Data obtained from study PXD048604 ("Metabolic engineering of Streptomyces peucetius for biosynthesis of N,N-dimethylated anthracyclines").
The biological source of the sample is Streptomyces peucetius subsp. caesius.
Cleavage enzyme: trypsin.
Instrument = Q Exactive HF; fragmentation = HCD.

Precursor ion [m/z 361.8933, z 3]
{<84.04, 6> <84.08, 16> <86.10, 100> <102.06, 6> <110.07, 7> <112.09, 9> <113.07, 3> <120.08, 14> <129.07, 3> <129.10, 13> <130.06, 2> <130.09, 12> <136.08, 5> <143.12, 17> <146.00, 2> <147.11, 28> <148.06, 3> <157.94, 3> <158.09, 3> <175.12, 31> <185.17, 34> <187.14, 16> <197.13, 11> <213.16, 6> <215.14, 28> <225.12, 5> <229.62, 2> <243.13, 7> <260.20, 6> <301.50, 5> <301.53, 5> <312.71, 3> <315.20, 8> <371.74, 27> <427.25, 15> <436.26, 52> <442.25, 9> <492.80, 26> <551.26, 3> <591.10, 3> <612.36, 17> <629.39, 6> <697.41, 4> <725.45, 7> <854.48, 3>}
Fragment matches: 175.12 (y1 +R); 629.39 (y5); 315.20 (y5^2+); 371.74 (y6^2+ +L); 436.26 (y7^2+ +E); 492.80 (y8^2+ +L); 213.16 (b2 +VL); 158.09 (y1-NH3); 442.25 (y3-NH3); 612.36 (y5-NH3); 725.45 (y6-NH3); 427.25 (y7-H2O^2+); 185.17 (a2); 215.14 (int LE-CO); 225.12 (int LE-H2O); 243.13 (int LE); 84.04 (immonium E-H2O); 86.10 (immonium L/I); 102.06 (immonium E); 112.09 (immonium R-NH3)
Possible peptides:
1. VLELGLQRR | uncertain
2. VIELGLQRR | uncertain
Mass alone cannot separate the I and L versions.